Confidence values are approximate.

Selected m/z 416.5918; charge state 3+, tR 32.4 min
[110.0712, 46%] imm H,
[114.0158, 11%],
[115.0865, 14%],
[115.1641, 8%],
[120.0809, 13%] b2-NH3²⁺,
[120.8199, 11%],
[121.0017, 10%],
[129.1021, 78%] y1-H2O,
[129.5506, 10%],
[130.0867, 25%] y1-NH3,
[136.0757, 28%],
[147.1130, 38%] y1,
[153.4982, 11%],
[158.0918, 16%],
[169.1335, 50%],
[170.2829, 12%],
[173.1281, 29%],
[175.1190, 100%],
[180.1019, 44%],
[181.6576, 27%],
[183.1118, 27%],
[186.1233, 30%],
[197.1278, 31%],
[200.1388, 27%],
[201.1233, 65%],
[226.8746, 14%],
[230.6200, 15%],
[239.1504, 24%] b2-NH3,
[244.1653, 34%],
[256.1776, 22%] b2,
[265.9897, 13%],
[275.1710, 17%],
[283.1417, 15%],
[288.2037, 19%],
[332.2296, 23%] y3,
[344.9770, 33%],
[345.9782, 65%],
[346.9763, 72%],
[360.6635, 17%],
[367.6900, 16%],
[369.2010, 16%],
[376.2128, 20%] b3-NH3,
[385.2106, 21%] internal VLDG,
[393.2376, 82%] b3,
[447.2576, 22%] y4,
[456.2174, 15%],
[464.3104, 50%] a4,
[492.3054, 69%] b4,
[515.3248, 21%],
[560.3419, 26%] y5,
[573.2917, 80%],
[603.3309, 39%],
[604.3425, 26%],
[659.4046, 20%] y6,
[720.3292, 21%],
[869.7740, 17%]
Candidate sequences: {"VRHVPVLDGKK": 0.99}
Chemical formula: C56H98N18O14
Theoretical neutral mass: 1246.7510 Da
Precursor mass error: +2.1 ppm
Matched intensity: 34%
Backbone bonds with an ion: 8 of 10
Source protein: Conserved protein (Rv2406c, P71737)
Protein's organism: Mycobacterium tuberculosis
Order taken from the database: V1-R2, G9-K10

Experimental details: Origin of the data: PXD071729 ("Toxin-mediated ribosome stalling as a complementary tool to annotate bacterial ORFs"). In terms of species, the sample is from Mycobacterium tuberculosis H37Rv. Digestion of the proteins employed trypsin. Instrument for these spectra: Orbitrap Eclipse.